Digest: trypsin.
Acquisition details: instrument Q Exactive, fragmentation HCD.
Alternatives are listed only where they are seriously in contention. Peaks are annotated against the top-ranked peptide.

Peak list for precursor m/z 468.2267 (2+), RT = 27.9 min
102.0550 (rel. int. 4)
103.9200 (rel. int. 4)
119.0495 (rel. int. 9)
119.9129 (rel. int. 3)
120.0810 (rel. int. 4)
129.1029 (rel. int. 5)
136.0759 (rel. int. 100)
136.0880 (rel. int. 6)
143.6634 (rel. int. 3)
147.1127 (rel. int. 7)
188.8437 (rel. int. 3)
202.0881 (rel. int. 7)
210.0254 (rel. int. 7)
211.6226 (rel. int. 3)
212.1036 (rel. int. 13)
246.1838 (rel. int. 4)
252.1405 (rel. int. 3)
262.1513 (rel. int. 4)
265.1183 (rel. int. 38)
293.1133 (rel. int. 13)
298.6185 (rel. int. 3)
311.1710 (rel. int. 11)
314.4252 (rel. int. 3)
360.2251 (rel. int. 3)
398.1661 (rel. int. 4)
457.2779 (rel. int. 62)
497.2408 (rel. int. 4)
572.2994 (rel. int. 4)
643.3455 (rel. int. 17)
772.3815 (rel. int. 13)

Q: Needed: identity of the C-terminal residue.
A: Lysine, symbol K.

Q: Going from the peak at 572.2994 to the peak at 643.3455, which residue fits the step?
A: The residue matching the gap of 71.0461 is alanine (A), residue mass 71.0371.

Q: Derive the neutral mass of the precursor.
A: 934.439 Da. Working: subtract the proton mass 1.00728 from the m/z, then multiply by 2.

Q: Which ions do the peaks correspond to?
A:
- 102.0550: imm(E)
- 129.1029: y_1-H2O
- 136.0759: imm(Y)
- 147.1127: y_1
- 212.1036: int(PN)
- 246.1838: y_2
- 265.1183: a_2
- 293.1133: b_2
- 311.1710: int(PNV)
- 360.2251: y_3
- 398.1661: int(ADPN)
- 457.2779: y_4
- 572.2994: y_5
- 643.3455: y_6
- 772.3815: y_7

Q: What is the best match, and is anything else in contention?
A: YEADPNVK [confident]

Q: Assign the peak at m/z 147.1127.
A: m/z 147.1127 = y_1; the last residue (K), charge 1+.

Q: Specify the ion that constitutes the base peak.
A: mz=136.0759; ion=imm(Y); description=the immonium ion of tyrosine